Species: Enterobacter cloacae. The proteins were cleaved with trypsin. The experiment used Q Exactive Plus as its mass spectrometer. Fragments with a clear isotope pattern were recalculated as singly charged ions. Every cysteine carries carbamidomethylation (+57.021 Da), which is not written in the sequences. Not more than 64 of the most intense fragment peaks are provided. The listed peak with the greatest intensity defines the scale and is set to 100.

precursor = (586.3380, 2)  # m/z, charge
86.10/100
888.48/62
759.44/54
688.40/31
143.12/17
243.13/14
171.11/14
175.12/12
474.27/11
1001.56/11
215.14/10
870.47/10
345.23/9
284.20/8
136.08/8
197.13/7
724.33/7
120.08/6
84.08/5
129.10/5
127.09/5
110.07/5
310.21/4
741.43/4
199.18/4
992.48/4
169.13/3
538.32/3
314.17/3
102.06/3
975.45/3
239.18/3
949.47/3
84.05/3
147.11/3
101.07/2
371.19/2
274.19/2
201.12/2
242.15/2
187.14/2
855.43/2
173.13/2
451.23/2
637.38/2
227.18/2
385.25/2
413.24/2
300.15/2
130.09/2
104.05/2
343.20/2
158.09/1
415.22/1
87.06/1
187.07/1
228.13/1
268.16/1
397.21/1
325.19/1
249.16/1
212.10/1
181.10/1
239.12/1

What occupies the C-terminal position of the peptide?
R, that is, arginine.

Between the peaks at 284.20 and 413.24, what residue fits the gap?
The difference is 129.04, which corresponds to glutamate (E), residue mass 129.04.

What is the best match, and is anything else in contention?
1. GLIEATLEAVR: 99%

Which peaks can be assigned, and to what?
175.12 [y1] | 274.19 [y2] | 345.23 [y3] | 474.27 [y4] | 688.40 [y6] | 759.44 [y7] | 888.48 [y8] | 1001.56 [y9] | 171.11 [b2] | 284.20 [b3] | 413.24 [b4] | 158.09 [y1-17] | 741.43 [y7-18] | 870.47 [y8-18] | 143.12 [a2] | 385.25 [a4] | 187.14 [int. TL-28] | 197.13 [int. TL-18] | 199.18 [int. LI-28] | 215.14 [int. TL] | 227.18 [int. LI] | 243.13 [int. IE] | 300.15 [int. EAV] | 314.17 [int. IEA] | 415.22 [int. IEAT] | 84.05 [imm. E-18] | 86.10 [imm. L/I] | 102.06 [imm. E]

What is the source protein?
Efflux pump membrane transporter (DM877_05970, A0A4Q2E9I2), residues 958 to 968; the same sequence is also encoded elsewhere (other genes: 7).

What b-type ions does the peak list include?
b2, b3 and b4.

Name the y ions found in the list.
y1, y2, y3, y4, y6, y7, y8 and y9.

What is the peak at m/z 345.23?
m/z 345.23 is y3: the last 3 residues (AVR), charge 1+.